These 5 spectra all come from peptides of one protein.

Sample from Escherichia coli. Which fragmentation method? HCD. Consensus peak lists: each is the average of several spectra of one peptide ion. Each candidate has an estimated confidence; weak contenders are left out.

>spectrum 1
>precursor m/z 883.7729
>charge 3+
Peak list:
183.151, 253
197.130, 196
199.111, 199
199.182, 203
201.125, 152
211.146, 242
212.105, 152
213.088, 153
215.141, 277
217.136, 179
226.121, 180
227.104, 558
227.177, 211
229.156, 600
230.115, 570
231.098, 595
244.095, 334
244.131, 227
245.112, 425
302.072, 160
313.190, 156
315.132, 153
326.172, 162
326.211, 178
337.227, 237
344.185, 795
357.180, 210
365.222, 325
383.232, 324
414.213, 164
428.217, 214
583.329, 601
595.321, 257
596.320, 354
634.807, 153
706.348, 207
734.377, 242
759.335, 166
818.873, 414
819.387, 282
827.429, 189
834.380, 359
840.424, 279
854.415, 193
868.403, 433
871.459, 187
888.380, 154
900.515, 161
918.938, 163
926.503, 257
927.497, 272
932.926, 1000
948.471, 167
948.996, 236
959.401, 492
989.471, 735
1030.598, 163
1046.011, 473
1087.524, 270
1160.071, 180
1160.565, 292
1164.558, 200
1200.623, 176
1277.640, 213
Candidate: RAADTEDEAKFSEWVELLLDQAL, secure, 99%
Assignments: 414.213 is b4; 759.335 is b7; 888.380 is b8; 959.401 is b9; 1087.524 is b10; 818.873 is b14^2+; 868.403 is b15^2+; 932.926 is b16^2+; 989.471 is b17^2+; 1046.011 is b18^2+; 1160.071 is b20^2+; 313.190 is y3-18; 428.217 is y4-18; 315.132 is int. DQA; 357.180 is int. LDQ; 819.387 is b14^2+ iso1; 1160.565 is b20^2+ iso1

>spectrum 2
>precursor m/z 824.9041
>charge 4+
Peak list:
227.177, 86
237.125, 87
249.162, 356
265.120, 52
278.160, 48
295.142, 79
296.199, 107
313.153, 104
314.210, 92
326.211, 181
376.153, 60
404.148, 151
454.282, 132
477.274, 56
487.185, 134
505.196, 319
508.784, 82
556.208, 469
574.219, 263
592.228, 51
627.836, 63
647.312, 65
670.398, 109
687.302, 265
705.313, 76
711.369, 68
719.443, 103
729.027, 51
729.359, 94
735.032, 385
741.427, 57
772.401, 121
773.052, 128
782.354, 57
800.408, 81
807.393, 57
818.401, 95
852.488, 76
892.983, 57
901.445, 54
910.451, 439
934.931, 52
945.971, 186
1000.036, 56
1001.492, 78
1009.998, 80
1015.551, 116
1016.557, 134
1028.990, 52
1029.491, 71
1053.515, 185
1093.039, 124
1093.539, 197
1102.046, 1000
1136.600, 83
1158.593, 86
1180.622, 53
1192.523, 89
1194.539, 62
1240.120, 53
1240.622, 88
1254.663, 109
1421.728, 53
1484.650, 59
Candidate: Q[Gln->pyro-Glu]EYTSLLYIPSQAPWDMWNRDHKHGLK, secure, 99%
Assignments: 454.282 is y4; 719.443 is y6; 1421.728 is y11; 711.369 is y11^2+; 910.451 is y14^2+; 945.971 is y15^2+; 1009.998 is y16^2+; 1053.515 is y17^2+; 1102.046 is y18^2+; 735.032 is y18^3+; 1158.593 is y19^2+; 1240.120 is y20^2+; 404.148 is b3; 505.196 is b4; 592.228 is b5; 705.313 is b6; 818.401 is b7; 901.445 is y14-18^2+; 1001.492 is y16-17^2+; 1093.039 is y18-18^2+; 1093.539 is y18-17^2+; 487.185 is b4-18; 574.219 is b5-18; 687.302 is b6-18; 376.153 is a3; 227.177 is int. LL; 237.125 is int. YT-28; 265.120 is int. YT; 295.142 is int. PSQ-18; 296.199 is int. SLL-18; 313.153 is int. PSQ; 314.210 is int. SLL; 477.274 is int. SLLY; 1240.622 is y20^2+ iso1

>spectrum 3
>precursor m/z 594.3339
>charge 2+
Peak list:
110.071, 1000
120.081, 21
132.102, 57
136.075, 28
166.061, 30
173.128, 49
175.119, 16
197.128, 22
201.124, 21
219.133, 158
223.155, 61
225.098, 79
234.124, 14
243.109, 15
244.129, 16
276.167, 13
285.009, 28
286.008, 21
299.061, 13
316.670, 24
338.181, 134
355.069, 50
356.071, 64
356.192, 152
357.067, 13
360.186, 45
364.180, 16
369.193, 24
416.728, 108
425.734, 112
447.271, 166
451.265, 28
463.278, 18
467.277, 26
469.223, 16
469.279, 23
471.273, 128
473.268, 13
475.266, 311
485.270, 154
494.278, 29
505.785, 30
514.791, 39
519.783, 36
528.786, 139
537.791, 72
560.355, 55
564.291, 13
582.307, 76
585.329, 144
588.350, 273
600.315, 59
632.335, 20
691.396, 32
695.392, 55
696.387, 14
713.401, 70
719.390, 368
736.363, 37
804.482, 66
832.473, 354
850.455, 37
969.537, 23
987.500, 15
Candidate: Q[Gln->pyro-Glu]LLHLMIHSL, secure, 99%
Assignments: 132.102 is y1; 219.133 is y2; 356.192 is y3; 469.279 is y4; 600.315 is y5; 713.401 is y6; 850.455 is y7; 425.734 is y7^2+; 475.266 is b4; 588.350 is b5; 719.390 is b6; 832.473 is b7; 969.537 is b8; 485.270 is b8^2+; 528.786 is b9^2+; 201.124 is y2-18; 338.181 is y3-18; 451.265 is y4-18; 582.307 is y5-18; 695.392 is y6-18; 473.268 is y8-18^2+; 519.783 is b9-18^2+; 197.128 is a2; 447.271 is a4; 560.355 is a5; 691.396 is a6; 804.482 is a7; 585.329 is parent-18^2+; 225.098 is int. HS; 469.223 is int. MIHS; 110.071 is imm. H; 696.387 is y6-18 iso1

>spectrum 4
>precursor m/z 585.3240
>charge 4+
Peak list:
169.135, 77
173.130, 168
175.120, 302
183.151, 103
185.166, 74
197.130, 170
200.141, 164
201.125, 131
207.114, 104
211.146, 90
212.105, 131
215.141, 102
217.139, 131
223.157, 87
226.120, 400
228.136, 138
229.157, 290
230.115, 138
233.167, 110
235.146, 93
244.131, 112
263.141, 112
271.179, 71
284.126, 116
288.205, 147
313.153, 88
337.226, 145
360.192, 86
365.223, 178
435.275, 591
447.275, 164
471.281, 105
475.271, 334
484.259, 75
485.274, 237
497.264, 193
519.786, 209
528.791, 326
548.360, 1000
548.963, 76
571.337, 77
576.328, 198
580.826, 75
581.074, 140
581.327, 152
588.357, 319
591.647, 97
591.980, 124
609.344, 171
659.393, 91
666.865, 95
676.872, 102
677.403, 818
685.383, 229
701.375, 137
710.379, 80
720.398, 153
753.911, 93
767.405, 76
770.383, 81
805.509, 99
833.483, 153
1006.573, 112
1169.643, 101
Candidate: Q[Gln->pyro-Glu]LLHLMIHSLYSNKEIFLR, secure, 99%
Assignments: 175.120 is y1; 288.205 is y2; 435.275 is y3; 548.360 is y4; 677.403 is y5; 1006.573 is y8; 685.383 is y11^2+; 753.911 is y12^2+; 475.271 is b4; 588.357 is b5; 485.274 is b8^2+; 528.791 is b9^2+; 666.865 is b11^2+; 710.379 is b12^2+; 767.405 is b13^2+; 271.179 is y2-17; 659.393 is y5-18; 676.872 is y11-17^2+; 207.114 is b2-18; 519.786 is b9-18^2+; 576.328 is b10-18^2+; 197.130 is a2; 447.275 is a4; 580.826 is parent-18^4+; 581.074 is parent-17^4+; 1169.643 is parent^2+; 173.130 is int. SL-28; 201.125 is int. SL; 581.327 is parent-17^4+ iso1

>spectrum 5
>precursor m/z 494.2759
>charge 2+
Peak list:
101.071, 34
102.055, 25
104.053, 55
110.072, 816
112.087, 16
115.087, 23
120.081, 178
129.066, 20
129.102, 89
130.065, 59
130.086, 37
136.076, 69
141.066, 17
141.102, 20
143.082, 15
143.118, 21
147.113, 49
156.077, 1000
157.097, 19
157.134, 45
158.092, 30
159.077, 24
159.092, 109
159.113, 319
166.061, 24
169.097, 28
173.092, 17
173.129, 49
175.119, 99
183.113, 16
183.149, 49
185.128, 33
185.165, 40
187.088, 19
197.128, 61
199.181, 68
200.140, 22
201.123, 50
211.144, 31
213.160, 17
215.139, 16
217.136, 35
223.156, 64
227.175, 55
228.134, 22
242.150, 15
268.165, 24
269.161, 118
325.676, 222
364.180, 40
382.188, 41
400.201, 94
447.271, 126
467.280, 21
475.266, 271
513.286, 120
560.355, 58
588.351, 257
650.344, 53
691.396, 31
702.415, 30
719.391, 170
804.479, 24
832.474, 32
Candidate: Q[Gln->pyro-Glu]LLHLMIH, secure, 99%
Assignments: 156.077 is y1; 269.161 is y2; 400.201 is y3; 513.286 is y4; 650.344 is y5; 325.676 is y5^2+; 475.266 is b4; 588.351 is b5; 719.391 is b6; 832.474 is b7; 382.188 is y3-18; 197.128 is a2; 447.271 is a4; 560.355 is a5; 691.396 is a6; 804.479 is a7; 199.181 is int. LL-28; 227.175 is int. LL; 104.053 is imm. M; 110.072 is imm. H

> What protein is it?
Chaperone protein HtpG (htpG, P0A6Z3).

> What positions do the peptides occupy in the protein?
QLLHLMIH (15-22), QLLHLMIHSL (15-24), QLLHLMIHSLYSNKEIFLR (15-33), QEYTSLLYIPSQAPWDMWNRDHKHGLK (272-298), RAADTEDEAKFSEWVELLLDQAL (579-601).

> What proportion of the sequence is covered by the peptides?
The protein has 624 residues and they cover 69 of them (11%).